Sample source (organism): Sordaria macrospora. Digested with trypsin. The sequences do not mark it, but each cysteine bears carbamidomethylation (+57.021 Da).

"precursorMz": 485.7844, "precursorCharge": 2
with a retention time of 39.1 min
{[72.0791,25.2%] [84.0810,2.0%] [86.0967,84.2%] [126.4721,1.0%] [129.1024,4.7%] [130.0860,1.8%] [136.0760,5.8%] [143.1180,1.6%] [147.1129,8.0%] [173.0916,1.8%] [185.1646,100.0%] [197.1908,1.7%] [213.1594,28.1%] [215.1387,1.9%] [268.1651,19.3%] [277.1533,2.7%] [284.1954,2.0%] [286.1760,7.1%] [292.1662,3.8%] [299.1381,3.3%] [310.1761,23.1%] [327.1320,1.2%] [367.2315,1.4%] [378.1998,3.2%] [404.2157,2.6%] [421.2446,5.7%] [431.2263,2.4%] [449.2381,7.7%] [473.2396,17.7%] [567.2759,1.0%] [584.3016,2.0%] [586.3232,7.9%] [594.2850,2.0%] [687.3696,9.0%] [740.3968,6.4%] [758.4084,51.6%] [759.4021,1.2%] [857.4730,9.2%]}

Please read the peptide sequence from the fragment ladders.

The 2+ precursor ion, m/z 485.7844, has neutral mass 969.554 Da.

y series, C-terminal end first, starting from the mass of water plus a proton (19.018):
y1 147.1129: +128.0951 = K
y2 310.1761: +163.0632 = Y
y3 473.2396: +163.0635 = Y
y4 586.3232: +113.0836 = L/I
y5 687.3696: +101.0464 = T
y6 758.4084: +71.0388 = A
y7 857.4730: +99.0646 = V
What remains between the final y ion and the whole peptide (MH+)? 113.09 = L/I

b ladder as read from the N-terminus, with a proton (1.007) as the base:
b2 213.1594: +212.1521 = a mass that would fit L/I + V
b3 284.1954: +71.0360 = A

So the match is LVATLYYK, and its mass works out to 969.554 Da. Telling L from I takes more than these masses.

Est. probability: 99%
What each peak is:
72.0791	V immonium
84.0810	K-NH3 immonium
86.0967	L/I immonium
129.1024	y1-H2O+
130.0860	y1-NH3+
136.0760	Y immonium
147.1129	y1+
173.0916	internal AT
185.1646	a2+
213.1594	b2+
215.1387	internal TL
268.1651	internal ATL-H2O
277.1533	internal LY
284.1954	b3+
286.1760	internal ATL
292.1662	y2-H2O+
299.1381	internal YY-CO
310.1761	y2+
327.1320	internal YY
367.2315	b4-H2O+
378.1998	internal TLY
449.2381	internal ATLY
473.2396	y3+
586.3232	y4+
687.3696	y5+
740.3968	y6-H2O+
758.4084	y6+
857.4730	y7+